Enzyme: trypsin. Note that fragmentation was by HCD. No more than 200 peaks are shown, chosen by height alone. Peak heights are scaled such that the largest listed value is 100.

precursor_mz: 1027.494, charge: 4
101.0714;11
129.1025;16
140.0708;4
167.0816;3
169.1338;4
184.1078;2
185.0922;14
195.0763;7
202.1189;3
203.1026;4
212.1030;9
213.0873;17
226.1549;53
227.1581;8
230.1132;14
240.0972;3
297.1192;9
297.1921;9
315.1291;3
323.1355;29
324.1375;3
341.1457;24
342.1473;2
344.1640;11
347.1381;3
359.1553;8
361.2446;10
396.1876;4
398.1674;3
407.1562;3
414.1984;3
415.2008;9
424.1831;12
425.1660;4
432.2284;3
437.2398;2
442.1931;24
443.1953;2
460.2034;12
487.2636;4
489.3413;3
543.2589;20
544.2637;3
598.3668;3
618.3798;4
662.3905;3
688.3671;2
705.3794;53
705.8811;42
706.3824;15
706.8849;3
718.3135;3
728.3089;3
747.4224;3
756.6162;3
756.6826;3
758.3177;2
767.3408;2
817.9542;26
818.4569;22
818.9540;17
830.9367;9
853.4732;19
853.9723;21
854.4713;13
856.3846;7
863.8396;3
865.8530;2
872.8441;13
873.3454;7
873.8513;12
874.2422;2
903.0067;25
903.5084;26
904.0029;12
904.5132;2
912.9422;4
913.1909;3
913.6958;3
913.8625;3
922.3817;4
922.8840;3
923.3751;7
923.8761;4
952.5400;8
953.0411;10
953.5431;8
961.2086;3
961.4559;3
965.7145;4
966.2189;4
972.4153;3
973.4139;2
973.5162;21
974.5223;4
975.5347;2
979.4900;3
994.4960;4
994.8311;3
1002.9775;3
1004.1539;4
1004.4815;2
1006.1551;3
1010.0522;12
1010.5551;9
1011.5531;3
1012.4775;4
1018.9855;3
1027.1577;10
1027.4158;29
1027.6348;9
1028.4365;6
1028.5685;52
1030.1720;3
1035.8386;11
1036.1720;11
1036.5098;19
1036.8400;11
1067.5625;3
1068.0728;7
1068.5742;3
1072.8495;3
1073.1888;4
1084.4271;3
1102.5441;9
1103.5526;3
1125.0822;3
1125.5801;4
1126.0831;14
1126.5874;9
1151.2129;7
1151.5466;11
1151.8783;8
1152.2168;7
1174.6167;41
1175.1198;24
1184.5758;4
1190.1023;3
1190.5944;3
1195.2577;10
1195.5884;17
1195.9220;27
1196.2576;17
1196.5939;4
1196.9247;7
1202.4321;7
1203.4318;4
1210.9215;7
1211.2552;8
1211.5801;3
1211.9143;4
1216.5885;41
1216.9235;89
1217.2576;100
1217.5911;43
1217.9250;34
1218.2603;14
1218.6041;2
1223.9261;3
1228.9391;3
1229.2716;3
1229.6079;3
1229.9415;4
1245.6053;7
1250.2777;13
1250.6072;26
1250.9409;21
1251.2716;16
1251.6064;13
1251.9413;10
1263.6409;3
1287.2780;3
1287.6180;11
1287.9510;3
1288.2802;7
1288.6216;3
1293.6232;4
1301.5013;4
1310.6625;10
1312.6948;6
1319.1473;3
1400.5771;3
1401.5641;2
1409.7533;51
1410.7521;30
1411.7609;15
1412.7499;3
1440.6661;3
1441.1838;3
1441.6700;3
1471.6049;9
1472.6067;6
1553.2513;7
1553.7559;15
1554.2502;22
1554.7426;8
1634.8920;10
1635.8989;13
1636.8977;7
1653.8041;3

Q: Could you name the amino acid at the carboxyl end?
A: Lysine, K.

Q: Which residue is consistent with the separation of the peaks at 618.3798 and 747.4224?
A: Here the gap is 129.0426, a match for glutamate (E) with its residue mass of 129.0426.

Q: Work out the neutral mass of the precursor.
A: By the relation M = (m/z − 1.00728) × 4, M is 4105.947 Da.

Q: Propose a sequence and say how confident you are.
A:
1. ETQTPVM(ox)AQPKEDEEEDDDVVAPKPPIEPEEEKTLK [near certain, 99%]

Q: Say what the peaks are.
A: 1217.26: y32^3 13C2; 1216.92: y32^3 13C; 705.38: y12^2; 226.15: internal PK; 1409.75: y12; 1217.59: y32^3 13C3; 705.88: y12^2 13C; 1216.59: y32^3; 1410.75: y12 13C; 817.95: y14^2; 1250.61: y33^3 13C; 903.51: y16^2 13C; 903.01: y16^2; 442.19: b4-H2O; 341.15: b3-H2O; 1554.25: y27^2 13C2; 818.46: y14^2 13C; 1250.94: y33^3 13C2; 853.97: y15^2 13C; 973.52: y8; 543.26: internal PVM(ox)AQ; 1036.51: y27^3 13C2; 853.47: y15^2; 213.09: b2-H2O; 818.95: y14^2 13C2; 129.10: y1-H2O; 1251.27: y33^3 13C3; 706.38: y12^2 13C2; 1553.76: y27^2 13C; 1411.76: y12 13C2; 230.11: internal TQ; 1635.90: y14 13C; 854.47: y15^2 13C2; 1250.28: y33^3; 460.20: b4; 1010.05: y18^2; 904.00: y16^2 13C2; 1036.84: y27^3 13C3; 1036.17: y27^3 13C; 344.16: internal PVM(ox); 101.07: immonium Q; 1035.84: y27^3; 1151.55: y30^3 13C; 953.04: y17^2 13C; 1634.89: y14; 361.24: y3; 212.10: internal TQ-H2O; 1010.56: y18^2 13C; 297.19: internal APK; 415.20: internal PVM(ox)A; 1554.74: y27^2 13C3; 952.54: y17^2; 359.16: b3; 227.16: internal PK 13C; 1151.88: y30^3 13C2; 953.54: y17^2 13C2; 1245.61: y22-NH3^2; 1553.25: y27^2; 1151.21: y30^3; 1152.22: y30^3 13C3; 1636.90: y14 13C2; 856.38: b8-H2O; 1312.69: y11; 974.52: y8 13C; 1125.58: y20^2 13C; 618.38: y5; 487.26: y8^2; 203.10: a2; 706.88: y12^2 13C3; 1125.08: y20^2; 544.26: internal PVM(ox)AQ 13C; 489.34: y4; 728.31: internal PKEDEE; 1440.67: y25^2; 202.12: internal TQ-CO; 747.42: y6; 347.14: internal M(ox)AQ; 662.39: internal PKPPIE; 1067.56: y19^2; 437.24: internal PPIE; 443.20: b4-H2O 13C; 342.15: b3-H2O 13C

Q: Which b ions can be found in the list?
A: b3 and b4.